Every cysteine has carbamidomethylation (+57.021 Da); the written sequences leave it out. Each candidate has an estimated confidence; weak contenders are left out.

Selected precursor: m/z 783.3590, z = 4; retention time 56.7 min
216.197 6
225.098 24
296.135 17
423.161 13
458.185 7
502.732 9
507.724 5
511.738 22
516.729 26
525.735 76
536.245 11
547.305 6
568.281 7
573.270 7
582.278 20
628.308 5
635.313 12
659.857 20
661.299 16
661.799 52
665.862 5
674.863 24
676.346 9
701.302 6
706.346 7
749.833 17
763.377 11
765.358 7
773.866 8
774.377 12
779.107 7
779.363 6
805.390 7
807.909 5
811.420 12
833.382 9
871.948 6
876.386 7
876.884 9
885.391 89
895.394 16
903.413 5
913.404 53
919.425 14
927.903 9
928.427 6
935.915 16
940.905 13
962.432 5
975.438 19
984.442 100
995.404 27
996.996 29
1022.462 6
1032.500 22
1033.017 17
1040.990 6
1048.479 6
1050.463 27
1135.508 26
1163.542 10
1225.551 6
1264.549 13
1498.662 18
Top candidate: (ac)-EGGHIVYDHLPTPSSPHESENEECVRI, probability 80%
Annotation: {"547.305": "y4", "676.346": "y5", "805.390": "y6", "919.425": "y7", "1048.479": "y8", "1135.508": "y9", "1264.549": "y10", "701.302": "y11^2+", "1498.662": "y12", "749.833": "y12^2+", "885.391": "y15^2+", "935.915": "y16^2+", "984.442": "y17^2+", "1040.990": "y18^2+", "903.413": "y23^3+", "423.161": "b4", "536.245": "b5", "635.313": "b6", "913.404": "b8", "1050.463": "b9", "525.735": "b9^2+", "1163.542": "b10", "582.278": "b10^2+", "876.386": "y15-H2O^2+", "876.884": "y15-NH3^2+", "975.438": "y17-H2O^2+", "895.394": "b8-H2O", "516.729": "b9-H2O^2+", "573.270": "b10-H2O^2+", "1022.462": "a9", "779.107": "p-NH3^4+", "779.363": "p-NH3^4+ 13C"}

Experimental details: Sample organism: Mus musculus. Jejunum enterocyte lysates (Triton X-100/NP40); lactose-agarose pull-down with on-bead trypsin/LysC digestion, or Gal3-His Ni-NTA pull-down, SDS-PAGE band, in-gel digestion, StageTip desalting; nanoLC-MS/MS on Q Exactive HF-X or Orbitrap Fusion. The sample: strain: C57BL/6; material: jejunum enterocytes. Cleavage enzyme: trypsin. Fragmentation mode: HCD.